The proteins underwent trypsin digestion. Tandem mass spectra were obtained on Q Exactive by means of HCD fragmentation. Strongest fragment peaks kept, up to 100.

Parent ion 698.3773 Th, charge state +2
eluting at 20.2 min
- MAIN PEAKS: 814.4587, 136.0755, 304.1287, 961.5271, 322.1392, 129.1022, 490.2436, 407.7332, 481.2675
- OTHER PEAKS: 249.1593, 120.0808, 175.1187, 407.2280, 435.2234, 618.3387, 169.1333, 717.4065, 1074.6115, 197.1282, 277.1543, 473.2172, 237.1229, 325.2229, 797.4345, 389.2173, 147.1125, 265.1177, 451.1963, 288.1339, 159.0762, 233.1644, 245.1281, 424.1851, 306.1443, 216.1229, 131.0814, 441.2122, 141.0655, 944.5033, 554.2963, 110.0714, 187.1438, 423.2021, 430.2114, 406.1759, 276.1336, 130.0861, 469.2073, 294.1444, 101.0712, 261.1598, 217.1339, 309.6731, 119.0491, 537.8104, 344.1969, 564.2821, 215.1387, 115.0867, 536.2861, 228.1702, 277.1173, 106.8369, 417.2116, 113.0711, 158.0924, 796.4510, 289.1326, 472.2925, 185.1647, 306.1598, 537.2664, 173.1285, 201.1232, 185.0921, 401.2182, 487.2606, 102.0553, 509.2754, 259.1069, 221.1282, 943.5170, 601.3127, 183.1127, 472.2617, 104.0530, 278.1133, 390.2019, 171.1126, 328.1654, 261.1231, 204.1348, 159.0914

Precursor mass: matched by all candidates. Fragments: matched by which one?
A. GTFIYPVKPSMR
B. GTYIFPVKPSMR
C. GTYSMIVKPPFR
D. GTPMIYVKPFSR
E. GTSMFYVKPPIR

B, which is GTYIFPVKPSMR.

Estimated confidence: 0.99
Ions assigned:
  104.05 imm(M)
  120.08 imm(F)
  131.08 a2
  136.08 imm(Y)
  141.07 b2-H2O
  158.09 y1-NH3
  159.08 b2
  169.13 int. PV-CO
  175.12 y1
  185.09 int. PS
  197.13 int. PV
  217.13 int. FP-CO
  228.17 int. VK
  233.16 int. IF-CO
  237.12 int. TY-CO
  245.13 int. FP
  249.16 int. YI-CO
  261.16 int. IF
  265.12 int. TY
  277.15 int. YI
  289.13 y2-NH3
  294.14 a3
  304.13 b3-H2O
  306.16 y2
  322.14 b3
  325.22 int. PVK
  344.20 int. FPV
  407.23 a4
  407.73 y7++
  417.21 b4-H2O
  435.22 b4
  472.26 y8-H2O++
  472.29 int. FPVK
  473.22 y4-NH3
  481.27 y8++
  490.24 y4
  537.81 y9++
  564.28 b5-H2O
  601.31 y5-NH3
  618.34 y5
  717.41 y6
  796.45 y7-H2O
  797.43 y7-NH3
  814.46 y7
  943.52 y8-H2O
  944.50 y8-NH3
  961.53 y8
  1074.61 y9